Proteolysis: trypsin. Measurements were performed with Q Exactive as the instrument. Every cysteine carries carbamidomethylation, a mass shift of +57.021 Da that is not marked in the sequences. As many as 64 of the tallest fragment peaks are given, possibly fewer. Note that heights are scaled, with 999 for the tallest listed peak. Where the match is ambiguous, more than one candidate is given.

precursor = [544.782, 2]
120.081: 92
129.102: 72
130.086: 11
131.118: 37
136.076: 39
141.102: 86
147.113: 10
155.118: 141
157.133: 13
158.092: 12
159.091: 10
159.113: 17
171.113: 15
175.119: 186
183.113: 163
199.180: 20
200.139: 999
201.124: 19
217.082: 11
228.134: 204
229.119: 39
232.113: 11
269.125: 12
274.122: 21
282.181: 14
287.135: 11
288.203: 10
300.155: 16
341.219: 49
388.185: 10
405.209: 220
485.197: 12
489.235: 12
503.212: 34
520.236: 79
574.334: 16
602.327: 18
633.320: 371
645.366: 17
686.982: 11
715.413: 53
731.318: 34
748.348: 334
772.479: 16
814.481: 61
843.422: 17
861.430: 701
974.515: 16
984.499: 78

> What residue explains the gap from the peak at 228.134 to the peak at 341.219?
Gap: 113.085 | Match: leucine or isoleucine (L/I) | Residue mass: 113.084

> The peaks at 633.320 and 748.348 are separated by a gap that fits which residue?
Here the gap is 115.028, a match for aspartate (D) with its residue mass of 115.027.

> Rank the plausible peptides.
* NILDIDTER - very high

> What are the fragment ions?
{"y1-NH3": 158.092, "y1": 175.119, "a2": 200.139, "LD-CO internal": 201.124, "DT internal": 217.082, "b2": 228.134, "LD internal": 229.119, "y2-NH3": 287.135, "b3": 341.219, "y3-NH3": 388.185, "y3": 405.209, "y4-NH3": 503.212, "y4": 520.236, "y5": 633.320, "y6-NH3": 731.318, "y6": 748.348, "y7-H2O": 843.422, "y7": 861.430, "y8": 974.515}

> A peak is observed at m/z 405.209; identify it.
The peak at m/z 405.209 is assigned to y3, which represents the last 3 residues (TER), charge 1+.

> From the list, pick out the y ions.
y1, y3, y4, y5, y6, y7 and y8.